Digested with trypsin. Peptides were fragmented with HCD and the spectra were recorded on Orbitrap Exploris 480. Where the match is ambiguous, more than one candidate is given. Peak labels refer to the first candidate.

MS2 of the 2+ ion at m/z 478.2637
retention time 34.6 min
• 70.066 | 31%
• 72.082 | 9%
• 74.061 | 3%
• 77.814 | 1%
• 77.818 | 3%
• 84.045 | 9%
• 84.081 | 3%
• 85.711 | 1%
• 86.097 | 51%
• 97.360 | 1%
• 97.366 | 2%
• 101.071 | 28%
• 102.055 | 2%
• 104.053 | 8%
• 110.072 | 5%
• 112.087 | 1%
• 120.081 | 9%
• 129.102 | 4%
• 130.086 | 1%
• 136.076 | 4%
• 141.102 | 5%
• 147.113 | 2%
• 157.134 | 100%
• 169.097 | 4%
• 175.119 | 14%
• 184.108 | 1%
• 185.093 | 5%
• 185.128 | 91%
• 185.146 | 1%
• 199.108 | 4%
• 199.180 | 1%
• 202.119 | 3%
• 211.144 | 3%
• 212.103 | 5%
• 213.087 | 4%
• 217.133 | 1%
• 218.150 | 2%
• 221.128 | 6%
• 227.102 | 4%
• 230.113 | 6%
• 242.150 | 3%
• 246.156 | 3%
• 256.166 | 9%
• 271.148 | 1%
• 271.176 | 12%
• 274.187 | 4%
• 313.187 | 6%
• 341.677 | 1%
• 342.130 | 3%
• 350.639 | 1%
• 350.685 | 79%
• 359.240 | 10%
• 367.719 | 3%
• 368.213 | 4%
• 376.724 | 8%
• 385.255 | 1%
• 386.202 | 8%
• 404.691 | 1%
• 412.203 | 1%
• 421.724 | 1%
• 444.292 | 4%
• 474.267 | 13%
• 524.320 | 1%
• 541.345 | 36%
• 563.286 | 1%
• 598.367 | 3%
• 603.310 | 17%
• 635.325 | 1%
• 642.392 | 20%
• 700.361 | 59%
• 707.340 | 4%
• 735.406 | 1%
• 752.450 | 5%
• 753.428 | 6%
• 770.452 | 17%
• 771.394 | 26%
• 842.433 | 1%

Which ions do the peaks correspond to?
175.12 (y1+ +R), 246.16 (y2+ +A), 359.24 (y3+ +L), 474.27 (y4+ +D), 603.31 (y5+ +E), 700.36 (y6+ +P), 350.69 (y6++), 771.39 (y7+ +A), 386.20 (y7++), 185.13 (b2+ +AL), 256.17 (b3+ +A), 341.68 (y6-H2O++), 157.13 (a2+), 141.10 (internal-AP-CO), 169.10 (internal-AP), 199.11 (internal-PE-CO), 227.10 (internal-PE), 342.13 (internal-PED), 70.07 (immonium P), 84.05 (immonium E-H2O), 86.10 (immonium L/I), 102.06 (immonium E), 112.09 (immonium R-NH3)

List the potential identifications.
ALAPEDLAR
Confidence: confident, 99%
Likely co-fragmented peptide: ALQTPGIVR (2+, m/z 477.79): 274.19 (y2+), 313.19 (b3+), 444.29 (y4+), 541.35 (y5+), 642.39 (y6+), 770.45 (y7+)